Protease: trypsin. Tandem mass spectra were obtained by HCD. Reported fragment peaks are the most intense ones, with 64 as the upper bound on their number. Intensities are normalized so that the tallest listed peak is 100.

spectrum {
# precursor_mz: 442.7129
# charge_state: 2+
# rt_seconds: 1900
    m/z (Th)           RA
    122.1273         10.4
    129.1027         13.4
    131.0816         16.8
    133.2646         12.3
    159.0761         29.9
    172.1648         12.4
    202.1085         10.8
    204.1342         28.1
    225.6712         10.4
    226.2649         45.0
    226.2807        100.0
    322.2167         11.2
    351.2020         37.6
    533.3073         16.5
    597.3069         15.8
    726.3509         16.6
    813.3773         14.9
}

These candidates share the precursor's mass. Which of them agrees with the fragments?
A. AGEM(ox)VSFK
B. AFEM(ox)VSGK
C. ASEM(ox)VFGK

Candidate C.

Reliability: very strong
Peaks accounted for:
129.1027 → y1-H2O
131.0816 → a2
159.0761 → b2
204.1342 → y2
351.2020 → y3
533.3073 → y5-CH4SO
597.3069 → y5
726.3509 → y6
813.3773 → y7